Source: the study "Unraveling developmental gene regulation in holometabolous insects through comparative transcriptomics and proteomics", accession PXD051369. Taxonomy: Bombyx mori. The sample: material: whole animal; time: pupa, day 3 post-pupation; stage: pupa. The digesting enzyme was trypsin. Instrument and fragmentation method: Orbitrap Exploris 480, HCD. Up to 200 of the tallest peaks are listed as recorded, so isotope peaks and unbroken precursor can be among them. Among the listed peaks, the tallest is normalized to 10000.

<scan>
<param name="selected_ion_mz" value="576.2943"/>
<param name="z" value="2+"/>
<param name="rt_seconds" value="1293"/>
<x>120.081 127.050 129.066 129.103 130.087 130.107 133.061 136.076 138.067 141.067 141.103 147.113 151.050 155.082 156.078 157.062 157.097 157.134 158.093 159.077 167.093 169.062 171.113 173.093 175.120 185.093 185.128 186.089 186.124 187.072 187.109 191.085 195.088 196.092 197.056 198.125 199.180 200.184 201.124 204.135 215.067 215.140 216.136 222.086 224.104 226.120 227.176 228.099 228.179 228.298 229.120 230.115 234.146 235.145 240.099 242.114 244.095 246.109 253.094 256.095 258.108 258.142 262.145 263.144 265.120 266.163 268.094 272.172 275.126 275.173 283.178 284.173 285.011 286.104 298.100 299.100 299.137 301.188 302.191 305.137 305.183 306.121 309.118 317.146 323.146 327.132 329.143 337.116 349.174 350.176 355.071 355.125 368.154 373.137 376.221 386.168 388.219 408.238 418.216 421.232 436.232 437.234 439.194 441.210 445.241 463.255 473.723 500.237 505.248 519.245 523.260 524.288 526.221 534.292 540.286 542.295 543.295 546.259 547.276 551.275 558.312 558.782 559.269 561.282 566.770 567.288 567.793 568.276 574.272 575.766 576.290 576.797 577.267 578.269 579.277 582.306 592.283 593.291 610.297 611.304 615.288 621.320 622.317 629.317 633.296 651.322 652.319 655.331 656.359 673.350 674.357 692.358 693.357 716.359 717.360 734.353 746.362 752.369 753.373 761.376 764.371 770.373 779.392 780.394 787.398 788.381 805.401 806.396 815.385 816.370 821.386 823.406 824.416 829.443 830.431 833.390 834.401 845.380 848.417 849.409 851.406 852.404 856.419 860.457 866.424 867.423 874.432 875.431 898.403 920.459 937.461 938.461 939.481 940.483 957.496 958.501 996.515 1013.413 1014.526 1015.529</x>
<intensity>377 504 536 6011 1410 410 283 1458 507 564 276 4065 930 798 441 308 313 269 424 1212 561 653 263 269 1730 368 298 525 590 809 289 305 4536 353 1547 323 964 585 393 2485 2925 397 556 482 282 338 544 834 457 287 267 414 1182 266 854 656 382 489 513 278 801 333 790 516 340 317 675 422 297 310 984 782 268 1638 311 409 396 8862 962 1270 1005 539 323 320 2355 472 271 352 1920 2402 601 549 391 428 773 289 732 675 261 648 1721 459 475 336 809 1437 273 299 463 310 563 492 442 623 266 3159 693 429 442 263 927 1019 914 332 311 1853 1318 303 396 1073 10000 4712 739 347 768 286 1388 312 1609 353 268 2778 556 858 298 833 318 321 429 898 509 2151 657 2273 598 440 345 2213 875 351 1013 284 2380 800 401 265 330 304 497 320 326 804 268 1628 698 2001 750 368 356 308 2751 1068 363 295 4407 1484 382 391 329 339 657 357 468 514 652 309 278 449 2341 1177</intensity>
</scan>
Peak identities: y1 147.113, y2 204.135, y3 301.188, y4 388.219, y5 445.241, y6 542.295, y8 716.359, y9 829.443, y10 957.496, y11 1014.526, b2 195.088, b3 323.146, b4 436.232, b5 523.260, b6 610.297, b8 764.371, b9 851.406, y1-H2O 129.103, y1-NH3 130.087, y2-H2O 186.124, y2-NH3 187.109, y3-H2O 283.178, y6-H2O 524.288, y10-NH3 940.483, y11-H2O 996.515, b3-H2O 305.137, b3-NH3 306.121, b4-H2O 418.216, b5-H2O 505.248, b6-H2O 592.283, b8-H2O 746.362, b9-H2O 833.390, a2 167.093, a4 408.238, a9 823.406, p-H2O^2 567.288, internal PG 155.082, internal SP-CO 157.097, internal GQ-CO 158.093, internal SP 185.093, internal GQ 186.089, internal IS 201.124, internal SPG-H2O 224.104, internal SPG 242.114, internal GSPG 299.137, y1-H2O isotope 130.107, b2 isotope 196.092, y3 isotope 302.191, b4 isotope 437.234, y6 isotope 543.295, p-H2O^2 isotope 567.793, b6-H2O isotope 593.291, b6 isotope 611.304, y8 isotope 717.360, a9 isotope 824.416, b9-H2O isotope 834.401, b9 isotope 852.404, y10 isotope 958.501, y11 isotope 1015.529
Possible identities: {"HGQISSPGSPGK": "99%"}
Chemical formula: C48H78N16O17; Calculated monoisotopic mass: 1150.5731 Da; Explained intensity: 42%; Cleavages seen: 11 of 11; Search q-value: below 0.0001; Protein: Cubilin (A0A8R2R269); Residues: 620-631; Measured neutral mass: 1150.574 Da; Residues the ladder does not order: none